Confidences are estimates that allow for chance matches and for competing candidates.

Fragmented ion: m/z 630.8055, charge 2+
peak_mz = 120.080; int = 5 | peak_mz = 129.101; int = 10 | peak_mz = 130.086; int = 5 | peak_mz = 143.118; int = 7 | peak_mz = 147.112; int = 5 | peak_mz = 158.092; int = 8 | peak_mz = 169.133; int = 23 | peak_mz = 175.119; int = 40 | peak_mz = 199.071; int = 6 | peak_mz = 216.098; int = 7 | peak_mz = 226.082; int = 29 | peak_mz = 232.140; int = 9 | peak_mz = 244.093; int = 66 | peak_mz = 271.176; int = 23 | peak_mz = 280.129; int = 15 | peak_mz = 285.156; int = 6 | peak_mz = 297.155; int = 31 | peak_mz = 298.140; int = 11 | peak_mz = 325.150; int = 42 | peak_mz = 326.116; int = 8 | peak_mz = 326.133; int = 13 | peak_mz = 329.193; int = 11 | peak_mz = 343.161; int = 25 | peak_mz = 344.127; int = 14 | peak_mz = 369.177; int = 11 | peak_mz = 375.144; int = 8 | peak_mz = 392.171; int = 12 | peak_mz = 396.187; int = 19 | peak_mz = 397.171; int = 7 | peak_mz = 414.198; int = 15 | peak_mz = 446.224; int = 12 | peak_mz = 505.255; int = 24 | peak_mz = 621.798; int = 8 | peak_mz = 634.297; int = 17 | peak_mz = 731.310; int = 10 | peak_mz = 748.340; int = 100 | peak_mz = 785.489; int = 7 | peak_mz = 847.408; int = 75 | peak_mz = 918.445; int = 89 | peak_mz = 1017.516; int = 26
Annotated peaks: 175.119 y1 +R | 232.140 y2 +G | 392.171 y3 +C(+57.02) | 505.255 y4 +L | 634.297 y5 +E | 748.340 y6 +N | 847.408 y7 +V | 918.445 y8 +A | 1017.516 y9 +V | 244.093 b2 +QN(+0.98) | 343.161 b3 +V | 414.198 b4 +A | 158.092 y1-NH3 | 375.144 y3-NH3 | 731.310 y6-NH3 | 226.082 b2-H2O | 325.150 b3-H2O | 326.133 b3-NH3 | 396.187 b4-H2O | 397.171 b4-NH3 | 216.098 a2 | 621.798 precursor-H2O 2+ | 285.156 int. AVN
Rank 1: QN(+0.98)VAVNELC(+57.02)GR (prob. 80%); or Q(+0.98)NVAVNELC(+57.02)GR (prob. 20%)
Source protein: Zyxin (ZYX, Q15942)
Position in protein: 376-386

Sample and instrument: The sample was prepared from Homo sapiens. Recorded for this sample: clinical group: histologically normal; time: adult; material: gallbladder; extract: basic reversed-phase peptide fractionation; method: basic reversed-phase fractionation, LTQ Orbitrap Elite; fraction: 18. Cleaved with trypsin. Fragmentation type: HCD.